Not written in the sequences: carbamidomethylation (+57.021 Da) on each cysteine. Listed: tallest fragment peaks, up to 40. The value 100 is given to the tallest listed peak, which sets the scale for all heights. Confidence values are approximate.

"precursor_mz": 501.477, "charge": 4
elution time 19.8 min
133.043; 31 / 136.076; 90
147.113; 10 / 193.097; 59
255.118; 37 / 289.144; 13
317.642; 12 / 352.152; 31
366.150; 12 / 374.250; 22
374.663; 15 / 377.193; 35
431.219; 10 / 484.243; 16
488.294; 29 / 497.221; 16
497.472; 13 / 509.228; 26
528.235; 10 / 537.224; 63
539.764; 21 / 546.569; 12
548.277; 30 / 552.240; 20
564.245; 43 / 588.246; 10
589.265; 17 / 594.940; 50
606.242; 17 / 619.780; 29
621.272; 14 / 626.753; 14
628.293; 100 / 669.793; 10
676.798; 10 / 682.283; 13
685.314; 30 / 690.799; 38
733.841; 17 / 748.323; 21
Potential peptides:
  GYRCPNCQRCYNARK (99%)
Modified residues: only the fixed ones
Molecular formula: C80H127N31O24S3
Calculated monoisotopic mass: 2001.8832 Da
Matched intensity: 73%
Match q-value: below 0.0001
Species: Trichoplusia ni
Neutral mass: 2001.879 Da
What each peak is:
133.043; 31 "Imm-C(cam)" / 136.076; 90 "Imm-Y"
147.113; 10 "y1+" / 193.097; 59 "a2+"
255.118; 37 "n/a" / 289.144; 13 "n/a"
317.642; 12 "b5++" / 352.152; 31 "n/a"
366.150; 12 "b6-NH3++" / 374.250; 22 "y3+"
374.663; 15 "b6++" / 377.193; 35 "b3+"
431.219; 10 "n/a" / 484.243; 16 "y7++"
488.294; 29 "y4+" / 497.221; 16 "p-NH3++++"
497.472; 13 "p-NH3++++ isotope" / 509.228; 26 "a4+"
528.235; 10 "internal RCPN" / 537.224; 63 "b4+"
539.764; 21 "y8-NH3++" / 546.569; 12 "n/a"
548.277; 30 "y8++" / 552.240; 20 "n/a"
564.245; 43 "n/a" / 588.246; 10 "b9-NH3++"
589.265; 17 "n/a" / 594.940; 50 "y13+++"
606.242; 17 "n/a" / 619.780; 29 "y9-NH3++"
621.272; 14 "n/a" / 626.753; 14 "n/a"
628.293; 100 "y9++" / 669.793; 10 "n/a"
676.798; 10 "y10-NH3++" / 682.283; 13 "n/a"
685.314; 30 "y10++" / 690.799; 38 "n/a"
733.841; 17 "y11++" / 748.323; 21 "b6+"

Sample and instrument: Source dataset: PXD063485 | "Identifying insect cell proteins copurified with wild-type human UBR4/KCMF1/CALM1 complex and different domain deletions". The biological source of the sample is Trichoplusia ni. Human UBR4/KCMF1/CALM1 E4 ubiquitin ligase complexes (wild type and deletions of the KCMF1 ZZ-DZB domain, the UBR4 BS2 domain or the UBR4 UBL domain) were purified from insect cells. LC-MS identified insect proteins that copurify with the complexes, looking for proteins lost on domain deletion. Digests with three proteases were used to map the native N-termini of the copurified proteins. Each run is a combined search result covering several complex variants. Experimental condition: strain: High Five cells; material: purified recombinant human UBR4/KCMF1/CALM1 complex with copurified insect proteins; extract: HisTrap affinity and size-exclusion purification. Digestion protease: trypsin. Fragmentation: HCD; instrument: Orbitrap Exploris 480.